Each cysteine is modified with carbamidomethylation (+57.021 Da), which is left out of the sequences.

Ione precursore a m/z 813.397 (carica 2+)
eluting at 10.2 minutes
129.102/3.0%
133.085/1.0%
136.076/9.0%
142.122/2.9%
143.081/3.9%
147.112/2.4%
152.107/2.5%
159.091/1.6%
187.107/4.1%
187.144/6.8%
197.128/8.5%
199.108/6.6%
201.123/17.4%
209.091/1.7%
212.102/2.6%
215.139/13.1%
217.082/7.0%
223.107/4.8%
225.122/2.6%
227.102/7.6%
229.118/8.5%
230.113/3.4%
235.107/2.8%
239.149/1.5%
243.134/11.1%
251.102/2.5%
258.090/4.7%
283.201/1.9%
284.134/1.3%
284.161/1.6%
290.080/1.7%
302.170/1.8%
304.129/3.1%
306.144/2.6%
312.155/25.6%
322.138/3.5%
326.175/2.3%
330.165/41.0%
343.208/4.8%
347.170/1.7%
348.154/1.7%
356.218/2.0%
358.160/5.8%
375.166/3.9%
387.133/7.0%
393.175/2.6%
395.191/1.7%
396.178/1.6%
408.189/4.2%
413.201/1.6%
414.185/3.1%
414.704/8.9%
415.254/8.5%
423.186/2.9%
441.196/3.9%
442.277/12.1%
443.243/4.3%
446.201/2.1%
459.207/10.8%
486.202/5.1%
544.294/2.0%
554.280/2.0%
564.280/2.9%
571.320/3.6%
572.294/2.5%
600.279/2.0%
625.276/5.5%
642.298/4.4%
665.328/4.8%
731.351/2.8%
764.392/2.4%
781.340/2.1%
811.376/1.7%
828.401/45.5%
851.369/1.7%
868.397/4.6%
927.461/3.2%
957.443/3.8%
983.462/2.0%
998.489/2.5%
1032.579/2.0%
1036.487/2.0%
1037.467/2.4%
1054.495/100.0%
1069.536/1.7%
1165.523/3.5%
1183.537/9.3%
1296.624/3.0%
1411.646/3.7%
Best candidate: LTDLEPEPCEVRPA (high, 99%)
Monoisotopic mass: 1624.7767 Da | Explained intensity: 74% | Bond coverage: 11 of 13 | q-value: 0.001 | Termini: one end was not made by the enzyme
Peak identities: 187.107 is y2, 187.144 is a2, 197.128 is b2-H2O, 199.108 is EP-CO internal, 201.123 is DL-CO internal, 209.091 is EP-H2O internal, 215.139 is b2, 217.082 is TD internal, 225.122 is LE-H2O internal, 227.102 is EP internal, 229.118 is DL internal, 243.134 is LE internal, 258.090 is PC internal, 290.080 is CE internal, 302.170 is a3, 312.155 is b3-H2O, 330.165 is b3, 343.208 is y3, 358.160 is DLE internal, 387.133 is EPC internal, 414.704 is y7^2+, 442.277 is y4, 459.207 is TDLE internal, 486.202 is PCEV internal, 544.294 is a5, 554.280 is b5-H2O, 571.320 is y5, 572.294 is b5, 642.298 is PCEVR internal, 731.351 is y6, 811.376 is y7-NH3, 828.401 is y7, 957.443 is y8, 1036.487 is y9-H2O, 1037.467 is b9-H2O, 1054.495 is y9, 1165.523 is y10-H2O, 1183.537 is y10, 1296.624 is y11, 1411.646 is y12

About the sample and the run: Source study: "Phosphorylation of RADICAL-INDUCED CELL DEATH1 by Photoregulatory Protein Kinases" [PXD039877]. Species sampled: Arabidopsis thaliana. Sample conditions: material: recombinant GST-RCD1 protein; treatment: in vitro kinase assay with GST-PPK3; extract: TiO2 phosphopeptide enrichment. Protease used: trypsin. For these measurements the instrument was Q Exactive HF and fragmentation was done by HCD.